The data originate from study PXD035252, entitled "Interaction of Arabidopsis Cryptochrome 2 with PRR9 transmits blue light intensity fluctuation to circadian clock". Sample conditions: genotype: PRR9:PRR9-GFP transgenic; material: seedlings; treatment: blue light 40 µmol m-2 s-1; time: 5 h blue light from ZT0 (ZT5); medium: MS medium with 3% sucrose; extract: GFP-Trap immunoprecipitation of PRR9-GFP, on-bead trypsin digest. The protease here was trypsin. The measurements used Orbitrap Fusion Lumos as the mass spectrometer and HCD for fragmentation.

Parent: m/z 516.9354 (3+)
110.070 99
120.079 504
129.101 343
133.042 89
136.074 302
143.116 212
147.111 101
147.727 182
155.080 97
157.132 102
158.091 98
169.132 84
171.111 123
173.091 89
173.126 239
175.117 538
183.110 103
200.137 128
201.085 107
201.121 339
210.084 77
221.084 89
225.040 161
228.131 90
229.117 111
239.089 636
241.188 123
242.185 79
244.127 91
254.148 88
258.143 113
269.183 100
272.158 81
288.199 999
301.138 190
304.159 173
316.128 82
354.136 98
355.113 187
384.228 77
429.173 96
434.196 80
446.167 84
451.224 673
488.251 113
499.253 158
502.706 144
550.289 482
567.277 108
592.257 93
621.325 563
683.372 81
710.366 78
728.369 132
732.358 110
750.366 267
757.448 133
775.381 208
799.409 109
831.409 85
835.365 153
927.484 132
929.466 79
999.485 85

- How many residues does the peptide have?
  Number of residues: 13.

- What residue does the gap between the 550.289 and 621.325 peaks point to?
  The gap is 71.036, which matches alanine (A), residue mass 71.037.

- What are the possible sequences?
  LKEVEEAEAVFER [near certain]

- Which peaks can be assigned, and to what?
  175.117 y(1), 304.159 y(2), 451.224 y(3), 550.289 y(4), 621.325 y(5), 750.366 y(6), 242.185 b(2), 728.369 b(6), 799.409 b(7), 999.485 b(9), 158.091 y(1)-NH3, 434.196 y(3)-NH3, 732.358 y(6)-H2O, 710.366 b(6)-H2O, 120.079 imm F

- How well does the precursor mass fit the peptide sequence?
  By calculation the m/z is 516.9350, which means an error of +0.8 ppm.

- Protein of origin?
  Pentatricopeptide repeat-containing protein At3g15590, mitochondrial (At3g15590, Q9LRP6), residues 426 to 438 (not unique: other genes encoding it, 4).

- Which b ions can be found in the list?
  b2, b6, b7 and b9.

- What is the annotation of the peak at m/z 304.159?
  The peak at m/z 304.159 is y(2): the last 2 residues (ER), charge 1+.